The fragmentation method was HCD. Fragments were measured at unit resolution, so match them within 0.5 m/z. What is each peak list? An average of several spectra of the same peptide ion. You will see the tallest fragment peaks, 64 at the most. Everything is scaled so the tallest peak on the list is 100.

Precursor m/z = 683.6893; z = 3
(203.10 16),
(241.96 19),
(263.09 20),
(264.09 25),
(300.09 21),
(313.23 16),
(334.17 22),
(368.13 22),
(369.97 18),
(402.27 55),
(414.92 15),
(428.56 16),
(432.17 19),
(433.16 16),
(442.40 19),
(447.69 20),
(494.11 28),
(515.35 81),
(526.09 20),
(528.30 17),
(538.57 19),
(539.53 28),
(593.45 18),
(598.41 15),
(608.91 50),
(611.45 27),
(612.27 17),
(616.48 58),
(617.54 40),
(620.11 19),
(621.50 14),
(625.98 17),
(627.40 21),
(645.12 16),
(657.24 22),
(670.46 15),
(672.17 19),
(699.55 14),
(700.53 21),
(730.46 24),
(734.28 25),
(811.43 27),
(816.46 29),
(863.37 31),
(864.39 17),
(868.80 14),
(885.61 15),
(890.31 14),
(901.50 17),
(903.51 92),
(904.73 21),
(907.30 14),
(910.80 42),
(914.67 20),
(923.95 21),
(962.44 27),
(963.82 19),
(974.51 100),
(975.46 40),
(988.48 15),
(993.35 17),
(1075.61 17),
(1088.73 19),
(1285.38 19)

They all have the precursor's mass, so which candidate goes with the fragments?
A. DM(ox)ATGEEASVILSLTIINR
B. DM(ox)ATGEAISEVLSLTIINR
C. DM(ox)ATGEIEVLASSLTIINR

C fits best. Matched fragment ions of the b and y series: 7 for A, 7 for B and 14 for C.

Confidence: 99%
Fragment assignments: 263.09 b2 | 334.17 b3 | 402.27 y3 | 515.35 y4 | 538.57 b10^2 | 598.41 y5-H2O | 616.48 y5 | 734.28 b7 | 816.46 y7 | 863.37 b8 | 864.39 b8 iso1 | 903.51 y8 | 962.44 b9 | 974.51 y9 | 975.46 y9 iso1 | 1075.61 b10